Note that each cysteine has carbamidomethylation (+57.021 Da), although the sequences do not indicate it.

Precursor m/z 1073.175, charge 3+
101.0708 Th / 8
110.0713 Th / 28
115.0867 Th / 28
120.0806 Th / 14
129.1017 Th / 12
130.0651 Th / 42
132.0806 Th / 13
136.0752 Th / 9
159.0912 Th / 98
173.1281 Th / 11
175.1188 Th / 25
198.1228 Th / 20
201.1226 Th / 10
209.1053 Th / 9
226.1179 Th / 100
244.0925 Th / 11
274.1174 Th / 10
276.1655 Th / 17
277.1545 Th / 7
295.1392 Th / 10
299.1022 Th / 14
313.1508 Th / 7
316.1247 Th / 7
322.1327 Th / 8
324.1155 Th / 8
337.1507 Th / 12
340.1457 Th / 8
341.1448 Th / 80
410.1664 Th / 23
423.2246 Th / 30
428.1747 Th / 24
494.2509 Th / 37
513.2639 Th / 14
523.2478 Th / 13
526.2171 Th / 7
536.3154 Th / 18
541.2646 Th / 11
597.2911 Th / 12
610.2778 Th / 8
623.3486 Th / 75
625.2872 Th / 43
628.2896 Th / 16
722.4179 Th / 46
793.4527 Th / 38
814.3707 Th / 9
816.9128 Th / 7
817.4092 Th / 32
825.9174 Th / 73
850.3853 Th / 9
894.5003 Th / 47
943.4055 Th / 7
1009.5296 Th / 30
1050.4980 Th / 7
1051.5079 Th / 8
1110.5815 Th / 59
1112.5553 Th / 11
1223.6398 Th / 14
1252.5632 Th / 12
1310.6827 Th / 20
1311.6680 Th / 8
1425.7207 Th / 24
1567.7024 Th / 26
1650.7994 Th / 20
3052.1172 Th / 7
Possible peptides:
1) VWHAM(ox)PQSLADWEPQDSLTDTAVSLFTR [very likely, 85%]
2) VWHAMPQSLADW(ox)EPQDSLTDTAVSLFTR [long shot, 10%]
3) VWHAMP(ox)QSLADWEPQDSLTDTAVSLFTR [long shot, 5%]
Molecular formula: C143H213N37O46S
Calculated mass: 3216.5186 Da
Share of listed intensity explained: 69%
Bond coverage: 15 of 27
Measured neutral mass: 3216.503 Da
Residues the ladder does not order: V1-A4, M5-D11, W12-E13, P14-Q15, L25-F26
Fragment annotation (best match): 175.12 y1; 276.17 y2; 536.32 y4; 623.35 y5; 722.42 y6; 793.45 y7; 894.50 y8; 1009.53 y9; 1110.58 y10; 1223.64 y11; 1310.68 y12; 1425.72 y13; 825.92 y15++; 494.25 b4; 1252.56 b11; 1567.70 b13; 816.91 y15-H2O++; 817.41 y15-NH3++; 173.13 internal SL-CO; 198.12 internal PQ-CO; 201.12 internal SL; 226.12 internal PQ; 244.09 internal QD; 295.14 internal PQS-H2O; 313.15 internal PQS; 341.14 internal PQD; 428.17 internal PQDS; 101.07 Imm-Q; 110.07 Imm-H; 120.08 Imm-F; 159.09 Imm-W

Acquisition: Digestion was done with trypsin. Spectra were acquired by HCD fragmentation; the instrument was Q Exactive.